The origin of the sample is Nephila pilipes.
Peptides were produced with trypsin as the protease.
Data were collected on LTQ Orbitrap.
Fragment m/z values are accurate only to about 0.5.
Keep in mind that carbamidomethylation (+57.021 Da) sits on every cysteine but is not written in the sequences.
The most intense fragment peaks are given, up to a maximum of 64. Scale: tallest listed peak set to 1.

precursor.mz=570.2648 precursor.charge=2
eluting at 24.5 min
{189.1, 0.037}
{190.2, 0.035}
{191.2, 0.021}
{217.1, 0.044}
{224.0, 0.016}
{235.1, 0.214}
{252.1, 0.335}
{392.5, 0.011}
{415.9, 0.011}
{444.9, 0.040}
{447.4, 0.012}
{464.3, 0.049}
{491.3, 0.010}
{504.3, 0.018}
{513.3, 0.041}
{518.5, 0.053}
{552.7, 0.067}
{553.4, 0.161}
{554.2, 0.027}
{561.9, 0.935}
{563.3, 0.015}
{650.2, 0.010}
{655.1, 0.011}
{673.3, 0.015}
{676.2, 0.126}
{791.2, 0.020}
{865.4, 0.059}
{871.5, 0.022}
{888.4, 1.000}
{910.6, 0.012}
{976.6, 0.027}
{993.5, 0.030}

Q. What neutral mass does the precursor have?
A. 1138.515 Da, from (m/z − 1.00728) × 2.

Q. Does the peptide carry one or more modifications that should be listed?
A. Negative.

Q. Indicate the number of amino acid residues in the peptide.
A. 9 amino acid residues.

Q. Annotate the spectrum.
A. 676.2 = y5+, 888.4 = y7+ +PD, 444.9 = y7++, 513.3 = y8++ +H, 252.1 = b2+ +NH, 464.3 = b4+ +PD, 650.2 = b5+ +W, 865.4 = b7+ +SQ, 993.5 = b8+ +Q, 871.5 = y7-NH3+, 235.1 = b2-NH3+

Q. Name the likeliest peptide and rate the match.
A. NHPDWSQQK (0.99)